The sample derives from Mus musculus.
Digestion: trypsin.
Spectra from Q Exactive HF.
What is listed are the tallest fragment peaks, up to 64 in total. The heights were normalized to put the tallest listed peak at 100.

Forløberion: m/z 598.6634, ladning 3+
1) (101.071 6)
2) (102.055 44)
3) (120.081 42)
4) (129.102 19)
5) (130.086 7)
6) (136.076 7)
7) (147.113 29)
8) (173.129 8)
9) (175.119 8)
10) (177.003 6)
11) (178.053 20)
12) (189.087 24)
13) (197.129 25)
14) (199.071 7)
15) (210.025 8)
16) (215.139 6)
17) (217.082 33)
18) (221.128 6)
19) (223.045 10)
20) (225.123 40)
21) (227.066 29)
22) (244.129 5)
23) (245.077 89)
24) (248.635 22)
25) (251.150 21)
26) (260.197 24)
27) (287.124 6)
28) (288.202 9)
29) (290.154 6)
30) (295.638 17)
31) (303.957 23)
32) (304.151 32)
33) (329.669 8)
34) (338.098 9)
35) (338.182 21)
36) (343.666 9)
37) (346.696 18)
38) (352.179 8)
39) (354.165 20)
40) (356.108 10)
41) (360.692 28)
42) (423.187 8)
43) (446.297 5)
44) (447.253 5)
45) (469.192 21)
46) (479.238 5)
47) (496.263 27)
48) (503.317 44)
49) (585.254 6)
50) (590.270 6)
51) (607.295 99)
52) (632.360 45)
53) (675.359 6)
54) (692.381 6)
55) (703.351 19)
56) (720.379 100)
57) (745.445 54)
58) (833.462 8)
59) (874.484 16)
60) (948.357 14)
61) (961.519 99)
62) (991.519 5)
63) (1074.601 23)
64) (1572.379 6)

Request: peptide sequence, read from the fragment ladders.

The precursor's neutral mass is 1792.968 Da, given m/z 598.6634 and charge 3+.

y series, C-terminal end first, starting from the mass of water plus a proton (19.018):
y1 147.113: +128.095 = K
y2 260.197: +113.084 = L/I
y4 446.297: +186.100 = a gap, perhaps S + V
y5 503.317: +57.020 = G
y6 632.360: +129.043 = E
y7 745.445: +113.085 = L/I
y8 874.484: +129.039 = E
y9 961.519: +87.035 = S
y10 1074.601: +113.082 = L/I
Intact peptide (MH+) less the final y ion: 719.37 = a gap of unknown composition

For the b series, read from the N-terminus and start from a proton (1.007):
b2 251.150: +250.143 = a gap, perhaps H + L/I
b4 479.238: +228.088 = a gap, perhaps M + P, or N + N
b5 607.295: +128.057 = Q
b6 720.379: +113.084 = L/I
b7 833.462: +113.083 = L/I

So far the sequence reads [250.143][228.088]QLLSELEG[186.100]LK, with masses in place of the unread parts. Any L could be I.

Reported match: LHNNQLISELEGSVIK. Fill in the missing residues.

Gap 250.143 -> LH (250.143)
Gap 228.088 -> NN (228.086)
Gap 186.100 -> SV (186.100)
The whole peptide comes to 1792.968 Da, against 1792.968 measured.

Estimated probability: 99%
Fragment assignments:
Imm-Q: 101.071
Imm-E: 102.055
y1-18: 129.102
y1-17: 130.086
y1: 147.113
int(SE-28): 189.087
int(SE-18): 199.071
y4-17^2+: 215.139
int(SE): 217.082
int(GSV): 244.129
b2: 251.150
y2: 260.197
b5-17^2+: 295.638
b5^2+: 304.151
b6-17^2+: 352.179
b6^2+: 360.692
y4: 446.297
b4: 479.238
y5: 503.317
b5-17: 590.270
b5: 607.295
y6: 632.360
a6: 692.381
b6-17: 703.351
b6: 720.379
y7: 745.445
b7: 833.462
y8: 874.484
y9: 961.519
y10: 1074.601